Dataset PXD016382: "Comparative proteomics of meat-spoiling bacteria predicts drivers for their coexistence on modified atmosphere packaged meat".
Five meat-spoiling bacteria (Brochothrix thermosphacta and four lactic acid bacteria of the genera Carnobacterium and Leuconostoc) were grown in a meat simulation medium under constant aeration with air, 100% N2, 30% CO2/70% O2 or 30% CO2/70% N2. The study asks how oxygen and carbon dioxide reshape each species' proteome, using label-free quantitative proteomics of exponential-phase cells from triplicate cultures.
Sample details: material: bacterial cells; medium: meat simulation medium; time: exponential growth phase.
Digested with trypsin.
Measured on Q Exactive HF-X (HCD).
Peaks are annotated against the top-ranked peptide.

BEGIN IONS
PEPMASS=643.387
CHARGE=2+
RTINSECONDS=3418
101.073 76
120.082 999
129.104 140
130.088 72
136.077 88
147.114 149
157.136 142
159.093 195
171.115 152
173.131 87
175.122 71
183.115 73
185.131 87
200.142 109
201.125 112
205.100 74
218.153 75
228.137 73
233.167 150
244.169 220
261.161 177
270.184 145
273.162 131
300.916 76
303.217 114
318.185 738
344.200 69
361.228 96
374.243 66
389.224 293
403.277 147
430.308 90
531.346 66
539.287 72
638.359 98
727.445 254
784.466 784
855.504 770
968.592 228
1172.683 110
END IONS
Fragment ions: 147.114 [y1 +K] | 218.153 [y2 +A] | 430.308 [y4 +LV] | 727.445 [y7 +PAE] | 784.466 [y8 +G] | 855.504 [y9 +A] | 968.592 [y10 +L] | 1172.683 [y12 +GF] | 171.115 [b2 +IG] | 318.185 [b3 +F] | 129.104 [y1-H2O] | 130.088 [y1-NH3] | 200.142 [y2-H2O] | 201.125 [y2-NH3] | 157.136 [int. LA-CO] | 185.131 [int. LA] | 205.100 [int. GF] | 233.167 [int. FL-CO] | 261.161 [int. FL] | 389.224 [int. GFLA] | 120.082 [imm F]
ID: IGFLAGPAELVAK, probability 0.99
Mods: none; Monoisotopic mass: 1284.7442 Da; Backbone bonds with an ion: 9 of 12; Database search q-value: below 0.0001; From protein: Aminotransferase (KII88_07365, A0AB35G112); Position in protein: 250-262; Organism: Leuconostoc gelidum; Measured neutral mass: 1284.759 Da; Order not fixed by the main ion series: P7-E9, L10-V11